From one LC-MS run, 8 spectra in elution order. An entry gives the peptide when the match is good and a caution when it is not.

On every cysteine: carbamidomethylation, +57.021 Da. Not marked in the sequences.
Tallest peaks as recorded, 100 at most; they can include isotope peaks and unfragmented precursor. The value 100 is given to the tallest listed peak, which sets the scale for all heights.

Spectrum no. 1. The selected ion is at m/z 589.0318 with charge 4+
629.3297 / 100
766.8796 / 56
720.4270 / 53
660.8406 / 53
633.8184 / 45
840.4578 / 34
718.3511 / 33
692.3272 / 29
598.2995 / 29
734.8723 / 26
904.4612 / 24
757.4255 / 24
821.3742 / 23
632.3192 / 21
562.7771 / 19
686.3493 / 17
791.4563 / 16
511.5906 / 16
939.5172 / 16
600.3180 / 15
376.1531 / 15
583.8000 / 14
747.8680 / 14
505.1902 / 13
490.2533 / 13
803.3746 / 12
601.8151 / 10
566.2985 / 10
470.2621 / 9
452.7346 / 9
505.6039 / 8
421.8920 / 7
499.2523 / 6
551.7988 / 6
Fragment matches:
y5: 629.33
y6: 757.43
y7: 904.46
y7 2+: 452.73
y9 2+: 583.80
y10 2+: 632.32
y10 3+: 421.89
y11 2+: 660.84
y12 2+: 718.35
y13 2+: 766.88
y13 3+: 511.59
b6: 692.33
b7: 821.37
y7-CH4SO: 840.46
y9-CH4SO 2+: 551.80
y12-CH4SO 2+: 686.35
b7-H2O: 803.37
internal PYD: 376.15
Likeliest peptide: TSKPYDEPDGPYVM[+15.9949]KPVEER
Conf.: 0.90
Chemical formula: C103H157N25O36S
Backbone bonds with an ion: 9 of 19
Order not fixed by the main ion series: T1-D6, Y12-V13, P16-R20

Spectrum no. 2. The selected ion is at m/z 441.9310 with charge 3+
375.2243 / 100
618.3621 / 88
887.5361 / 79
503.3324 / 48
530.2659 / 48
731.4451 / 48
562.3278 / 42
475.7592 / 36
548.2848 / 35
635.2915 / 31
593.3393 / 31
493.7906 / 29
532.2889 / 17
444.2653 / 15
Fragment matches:
y4: 503.33
y5: 618.36
y6: 731.45
y8: 887.54
y8 2+: 444.27
y10 2+: 562.33
y10 3+: 375.22
b6: 593.34
Likeliest peptide: TVHVGVLDSLKR
Conf.: 0.90
Chemical formula: C58H102N18O17
Backbone bonds with an ion: 5 of 11
Order not fixed by the main ion series: T1-V2, H3-V4, G5-V6, S9-R12

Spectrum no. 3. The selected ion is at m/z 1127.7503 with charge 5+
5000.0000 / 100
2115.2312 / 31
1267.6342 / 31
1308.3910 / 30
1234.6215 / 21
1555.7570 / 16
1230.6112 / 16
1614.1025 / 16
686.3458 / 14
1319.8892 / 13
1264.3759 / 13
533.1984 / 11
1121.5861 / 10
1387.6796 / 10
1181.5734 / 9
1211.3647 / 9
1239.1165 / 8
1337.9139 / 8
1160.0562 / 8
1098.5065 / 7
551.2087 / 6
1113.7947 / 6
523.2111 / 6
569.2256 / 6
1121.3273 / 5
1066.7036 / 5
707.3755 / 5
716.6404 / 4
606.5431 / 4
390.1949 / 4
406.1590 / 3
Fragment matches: nothing assigned
Likeliest peptide: not identified

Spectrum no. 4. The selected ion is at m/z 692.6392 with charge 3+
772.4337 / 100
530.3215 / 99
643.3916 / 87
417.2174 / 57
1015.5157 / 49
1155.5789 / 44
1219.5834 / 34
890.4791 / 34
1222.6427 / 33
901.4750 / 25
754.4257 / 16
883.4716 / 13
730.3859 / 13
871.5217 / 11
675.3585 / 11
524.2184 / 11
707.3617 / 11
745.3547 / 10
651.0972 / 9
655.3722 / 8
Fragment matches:
y3: 417.22
y5: 643.39
y6: 772.43
y7: 901.48
y8: 1015.52
y10: 1219.58
b4: 524.22
y6-H2O: 754.43
y7-H2O: 883.47
y10-CH4SO: 1155.58
Likeliest peptide: NFFDWM[+15.9949]GM[+15.9949]NEEILNQR
Conf.: 0.90
Chemical formula: C90H130N24O29S2
Backbone bonds with an ion: 7 of 15
Order not fixed by the main ion series: N1-D4, W5-M6, G7-M8, N14-R16

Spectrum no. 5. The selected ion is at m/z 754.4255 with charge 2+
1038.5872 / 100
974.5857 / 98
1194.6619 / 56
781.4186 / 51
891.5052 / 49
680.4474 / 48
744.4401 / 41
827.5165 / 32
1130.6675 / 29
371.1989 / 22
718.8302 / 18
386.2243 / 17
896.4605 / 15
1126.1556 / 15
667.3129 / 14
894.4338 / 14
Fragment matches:
y6: 744.44
y7: 891.51
y8: 1038.59
y10: 1194.66
y10-CH4SO: 1130.67
Likeliest peptide: AEIGVFFPM[+15.9949]IVLR
Conf.: 0.90
Chemical formula: C72H114N16O17S
Backbone bonds with an ion: 4 of 12
Order not fixed by the main ion series: A1-I3, G4-V5, P8-R13

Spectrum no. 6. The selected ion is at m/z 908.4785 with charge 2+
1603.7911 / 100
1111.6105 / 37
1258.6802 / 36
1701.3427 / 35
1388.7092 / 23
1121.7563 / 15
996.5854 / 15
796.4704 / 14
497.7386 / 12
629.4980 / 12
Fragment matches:
y6: 796.47
y8: 996.59
y9: 1111.61
y10: 1258.68
y13: 1603.79
Likeliest peptide: VISEEFDSIFLEFLK
Conf.: 0.90
Chemical formula: C87H130N16O26
Backbone bonds with an ion: 5 of 14
Order not fixed by the main ion series: V1-I2, S3-E5, S8-I9, F10-K15

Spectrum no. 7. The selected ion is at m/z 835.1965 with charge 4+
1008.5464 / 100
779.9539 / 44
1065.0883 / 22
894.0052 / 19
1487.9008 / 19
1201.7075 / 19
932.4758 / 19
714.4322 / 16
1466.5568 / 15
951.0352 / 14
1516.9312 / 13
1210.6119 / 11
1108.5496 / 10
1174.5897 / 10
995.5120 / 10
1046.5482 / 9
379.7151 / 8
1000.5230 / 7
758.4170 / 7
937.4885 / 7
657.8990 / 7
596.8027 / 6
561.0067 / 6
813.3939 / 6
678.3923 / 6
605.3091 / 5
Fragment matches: nothing assigned
Likeliest peptide: none found

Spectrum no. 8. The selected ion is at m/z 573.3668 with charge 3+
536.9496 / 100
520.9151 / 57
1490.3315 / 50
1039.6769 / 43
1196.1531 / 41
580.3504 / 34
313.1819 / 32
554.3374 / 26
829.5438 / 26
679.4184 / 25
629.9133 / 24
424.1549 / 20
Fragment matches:
y7: 829.54
y9: 1039.68
b3: 313.18
b6: 580.35
b7: 679.42
Likeliest peptide: QALPGLVPLLLETLLK
Conf.: 0.90
Chemical formula: C82H144N18O21
Backbone bonds with an ion: 4 of 15
Order not fixed by the main ion series: Q1-L3, P4-L6, P8-L9, L10-K16

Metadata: This one is from Arabidopsis thaliana. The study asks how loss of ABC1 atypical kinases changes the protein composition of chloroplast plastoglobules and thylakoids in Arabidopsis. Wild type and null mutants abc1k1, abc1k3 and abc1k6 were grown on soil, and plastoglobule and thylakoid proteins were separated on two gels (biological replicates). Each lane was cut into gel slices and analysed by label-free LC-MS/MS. Recorded for this sample: strain: Col-0; time: 2.5 weeks growth; medium: soil, 16 hour photoperiod. Digestion enzyme: trypsin. Instrument = Q Exactive.